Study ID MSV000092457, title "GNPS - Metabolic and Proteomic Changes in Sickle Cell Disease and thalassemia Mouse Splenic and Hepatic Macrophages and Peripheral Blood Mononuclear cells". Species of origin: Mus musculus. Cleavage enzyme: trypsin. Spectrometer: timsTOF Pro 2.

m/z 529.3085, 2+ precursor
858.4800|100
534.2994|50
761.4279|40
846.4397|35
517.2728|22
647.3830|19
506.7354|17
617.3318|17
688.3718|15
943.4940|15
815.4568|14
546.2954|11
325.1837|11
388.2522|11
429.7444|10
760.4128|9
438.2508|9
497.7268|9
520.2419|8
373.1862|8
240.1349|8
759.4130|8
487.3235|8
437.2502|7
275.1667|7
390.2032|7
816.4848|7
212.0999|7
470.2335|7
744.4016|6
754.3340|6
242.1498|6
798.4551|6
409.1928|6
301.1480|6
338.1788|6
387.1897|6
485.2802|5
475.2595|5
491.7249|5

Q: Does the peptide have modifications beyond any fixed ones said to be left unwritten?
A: The answer is no.

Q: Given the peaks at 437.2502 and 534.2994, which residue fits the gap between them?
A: They sit 97.0492 apart, and that matches proline (P) (residue mass 97.0528).

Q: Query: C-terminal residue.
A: R (arginine).

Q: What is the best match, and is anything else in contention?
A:
1. AKPNIPVYR (99%)

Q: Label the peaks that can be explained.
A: 338.1788 y2; 437.2502 y3; 534.2994 y4; 647.3830 y5; 761.4279 y6; 858.4800 y7; 429.7444 y7^2; 517.2728 y4-NH3; 744.4016 y6-NH3; 485.2802 y8-NH3^2; 325.1837 int(PNI)

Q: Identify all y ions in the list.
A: y2, y3, y4, y5, y6 and y7.

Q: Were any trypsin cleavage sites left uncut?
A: There are none.